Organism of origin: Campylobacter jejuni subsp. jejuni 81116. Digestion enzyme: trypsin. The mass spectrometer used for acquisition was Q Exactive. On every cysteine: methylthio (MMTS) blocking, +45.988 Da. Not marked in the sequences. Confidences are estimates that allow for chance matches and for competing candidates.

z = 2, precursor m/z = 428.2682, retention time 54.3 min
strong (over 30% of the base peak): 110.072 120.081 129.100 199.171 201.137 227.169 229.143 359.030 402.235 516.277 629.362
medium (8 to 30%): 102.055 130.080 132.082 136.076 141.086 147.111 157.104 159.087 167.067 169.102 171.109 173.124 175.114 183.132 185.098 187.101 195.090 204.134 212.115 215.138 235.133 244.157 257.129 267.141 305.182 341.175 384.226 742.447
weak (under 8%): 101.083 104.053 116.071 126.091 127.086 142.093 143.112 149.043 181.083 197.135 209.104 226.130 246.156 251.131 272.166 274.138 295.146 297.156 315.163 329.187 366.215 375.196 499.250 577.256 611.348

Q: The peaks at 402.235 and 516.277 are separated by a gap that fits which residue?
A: The distance between the peaks is 114.042, which fits the residue mass of asparagine (N), 114.043.

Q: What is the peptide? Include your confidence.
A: ILINPTGK [99%]

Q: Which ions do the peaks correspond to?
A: y1 147.111; y2 204.134; y3 305.182; y4 402.235; y5 516.277; y6 629.362; y7 742.447; y4-H2O 384.226; y5-NH3 499.250; y6-H2O 611.348